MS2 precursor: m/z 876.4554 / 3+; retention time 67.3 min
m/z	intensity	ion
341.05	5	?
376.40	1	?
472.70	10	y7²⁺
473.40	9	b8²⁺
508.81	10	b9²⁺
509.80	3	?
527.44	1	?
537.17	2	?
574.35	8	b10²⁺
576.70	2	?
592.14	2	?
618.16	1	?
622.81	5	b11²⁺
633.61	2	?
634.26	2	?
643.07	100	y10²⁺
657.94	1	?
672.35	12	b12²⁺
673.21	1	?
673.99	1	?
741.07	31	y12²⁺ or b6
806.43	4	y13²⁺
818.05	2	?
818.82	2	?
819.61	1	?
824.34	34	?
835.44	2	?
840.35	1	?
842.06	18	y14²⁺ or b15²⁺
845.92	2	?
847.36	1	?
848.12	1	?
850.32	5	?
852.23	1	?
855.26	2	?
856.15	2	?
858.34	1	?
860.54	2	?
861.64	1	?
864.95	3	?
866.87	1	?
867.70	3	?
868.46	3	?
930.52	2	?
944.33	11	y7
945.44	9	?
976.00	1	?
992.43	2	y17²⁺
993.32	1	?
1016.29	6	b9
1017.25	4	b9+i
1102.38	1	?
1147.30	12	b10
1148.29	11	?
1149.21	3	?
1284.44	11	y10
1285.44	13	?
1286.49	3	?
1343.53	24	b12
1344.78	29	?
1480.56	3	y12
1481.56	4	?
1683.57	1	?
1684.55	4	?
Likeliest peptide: (tmt)-QSGAAPFGAMPVPDQPPSASEK(tmt)
Chance of being right: 0.99
PTMs: a TMT 6/10/11-plex tag on the N-terminus and a TMT 6/10/11-plex tag on K22; Chemical formula: C110[13C]8H185N27[15N]2O36S; Monoisotopic mass: 2626.3467 Da; Error: -0.9 ppm; Share of listed intensity explained: 61%; Species: Mus musculus; Measured neutral mass: 2626.344 Da

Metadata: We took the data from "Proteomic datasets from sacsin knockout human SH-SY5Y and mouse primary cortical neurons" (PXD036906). Material from Mus musculus was analysed. Proteins were proteolysed with trypsin. The fragmentation method was CID. Fragment masses are of low resolution, good to about 0.5 m/z.